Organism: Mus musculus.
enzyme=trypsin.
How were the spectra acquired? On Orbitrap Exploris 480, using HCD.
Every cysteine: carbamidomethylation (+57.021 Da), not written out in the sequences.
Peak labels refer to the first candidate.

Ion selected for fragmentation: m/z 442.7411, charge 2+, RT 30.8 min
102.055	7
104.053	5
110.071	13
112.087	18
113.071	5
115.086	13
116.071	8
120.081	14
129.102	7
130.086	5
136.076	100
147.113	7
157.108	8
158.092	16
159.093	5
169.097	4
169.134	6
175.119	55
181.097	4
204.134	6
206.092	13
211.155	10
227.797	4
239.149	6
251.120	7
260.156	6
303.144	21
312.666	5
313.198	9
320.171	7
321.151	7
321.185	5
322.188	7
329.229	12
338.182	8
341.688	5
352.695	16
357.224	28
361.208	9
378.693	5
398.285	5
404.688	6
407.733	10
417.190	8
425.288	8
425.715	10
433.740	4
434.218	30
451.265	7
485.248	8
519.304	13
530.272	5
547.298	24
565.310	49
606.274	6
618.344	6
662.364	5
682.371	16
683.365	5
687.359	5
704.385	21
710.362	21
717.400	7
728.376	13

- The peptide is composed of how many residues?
  Number of residues: 7.

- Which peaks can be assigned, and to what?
  * 175.119 = y1 +R
* 338.182 = y2 +Y
* 485.248 = y3 +F
* 728.376 = y6 +VGS
* 313.198 = b3 +RVG
* 547.298 = b5 +SF
* 710.362 = b6 +Y
* 157.108 = y1-H2O
* 158.092 = y1-NH3
* 320.171 = y2-H2O
* 239.149 = b2-NH3
* 530.272 = b5-NH3
* 519.304 = a5
* 682.371 = a6
* 433.740 = precursor-H2O++
* 112.087 = R-NH3 immonium
* 120.081 = F immonium
* 136.076 = Y immonium

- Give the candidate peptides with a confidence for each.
  RVGSFYR
Confidence: 98%
Other candidates: -

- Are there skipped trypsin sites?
  Missed sites: 1, after R1.